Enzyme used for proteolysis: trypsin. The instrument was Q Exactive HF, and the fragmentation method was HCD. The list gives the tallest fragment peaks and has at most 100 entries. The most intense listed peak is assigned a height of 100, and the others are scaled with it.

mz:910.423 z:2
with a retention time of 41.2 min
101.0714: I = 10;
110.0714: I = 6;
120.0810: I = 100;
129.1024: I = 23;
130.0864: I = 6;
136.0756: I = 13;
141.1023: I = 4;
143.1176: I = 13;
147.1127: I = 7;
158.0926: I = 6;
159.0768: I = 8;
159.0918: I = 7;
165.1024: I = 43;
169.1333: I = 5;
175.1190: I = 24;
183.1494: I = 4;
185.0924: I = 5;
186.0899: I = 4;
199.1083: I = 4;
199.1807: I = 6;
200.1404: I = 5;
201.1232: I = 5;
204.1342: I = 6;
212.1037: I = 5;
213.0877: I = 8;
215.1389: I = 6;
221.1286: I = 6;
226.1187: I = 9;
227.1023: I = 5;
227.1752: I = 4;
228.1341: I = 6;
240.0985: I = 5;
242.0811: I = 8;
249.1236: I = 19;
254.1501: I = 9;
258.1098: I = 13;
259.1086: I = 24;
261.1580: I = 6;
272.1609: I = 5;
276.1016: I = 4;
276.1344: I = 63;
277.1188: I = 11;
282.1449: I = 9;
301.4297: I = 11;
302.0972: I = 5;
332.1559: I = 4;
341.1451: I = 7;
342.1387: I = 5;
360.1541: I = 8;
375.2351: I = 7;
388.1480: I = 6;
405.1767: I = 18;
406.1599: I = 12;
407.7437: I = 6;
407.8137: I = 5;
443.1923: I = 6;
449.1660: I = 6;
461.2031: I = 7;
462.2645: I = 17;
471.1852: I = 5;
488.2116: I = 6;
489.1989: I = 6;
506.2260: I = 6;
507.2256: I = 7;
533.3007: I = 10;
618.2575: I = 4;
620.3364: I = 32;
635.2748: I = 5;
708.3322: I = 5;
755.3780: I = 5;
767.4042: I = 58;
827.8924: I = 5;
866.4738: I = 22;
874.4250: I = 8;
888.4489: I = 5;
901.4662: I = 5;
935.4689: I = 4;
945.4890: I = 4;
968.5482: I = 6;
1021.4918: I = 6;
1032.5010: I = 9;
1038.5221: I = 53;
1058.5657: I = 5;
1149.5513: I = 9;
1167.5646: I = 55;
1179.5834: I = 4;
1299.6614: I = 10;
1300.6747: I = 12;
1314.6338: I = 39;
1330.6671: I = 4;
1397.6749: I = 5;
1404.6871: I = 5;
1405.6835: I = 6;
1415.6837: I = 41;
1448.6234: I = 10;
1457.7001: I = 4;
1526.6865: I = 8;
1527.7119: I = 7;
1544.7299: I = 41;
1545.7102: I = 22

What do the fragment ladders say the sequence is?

Neutral mass 1818.831 Da (precursor m/z 910.423, 2+).

Starting from water plus a proton (19.018), the y series reads from the C-terminus:
y1 175.1190: +156.1012 = R
y3 375.2351: +200.1161 = a gap (could be L/I + S, or T + V, in either order)
y4 462.2645: +87.0294 = S
y5 533.3007: +71.0362 = A
y6 620.3364: +87.0357 = S
y7 767.4042: +147.0678 = F
y8 866.4738: +99.0696 = V
y9 1038.5221: +172.0483 = D(+57.02)
y10 1167.5646: +129.0425 = E
y11 1314.6338: +147.0692 = F
y12 1415.6837: +101.0499 = T
y13 1544.7299: +129.0462 = E
Last y ion to MH+: 275.11 = a gap (could be F + Q, or M(+15.99) + Q, in either order)

b fragments, read from the N-terminus, starting with one proton (1.007):
b2 276.1344: +275.1271 = a gap (could be F + Q, or K + M(+15.99), in either order)
b3 405.1767: +129.0423 = E
b4 506.2260: +101.0493 = T

Reading, N- to C-terminus: (275.1271 Da)ETFED(cam)VFSAS(200.1161 Da)R (unresolved stretches are given as masses).

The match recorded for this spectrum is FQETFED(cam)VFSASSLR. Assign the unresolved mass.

FQ accounts for the 275.1271 gap (calc. 275.127).
SL accounts for the 200.1161 gap (calc. 200.116).
Peptide mass: 1818.842 Da (calculated).

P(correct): 0.90
Fragment matches: 101.0714 is imm. Q, 120.0810 is imm. F, 158.0926 is y1-NH3, 159.0768 is int(SA), 175.1190 is y1, 201.1232 is int(SL), 221.1286 is int(TF-CO), 240.0985 is int(QE-H2O), 249.1236 is int(TF), 258.1098 is int(QE), 259.1086 is b2-NH3, 276.1344 is b2, 277.1188 is int(FE), 302.0972 is int(ED(cam)), 375.2351 is y3, 388.1480 is b3-NH3, 405.1767 is b3, 449.1660 is int(FED(cam)), 462.2645 is y4, 488.2116 is b4-H2O, 489.1989 is b4-NH3, 506.2260 is b4, 533.3007 is y5, 620.3364 is y6, 767.4042 is y7, 827.8924 is y14-H2O(2+), 866.4738 is y8, 1021.4918 is y9-NH3, 1038.5221 is y9, 1149.5513 is y10-H2O, 1167.5646 is y10, 1314.6338 is y11, 1397.6749 is y12-H2O, 1415.6837 is y12, 1544.7299 is y13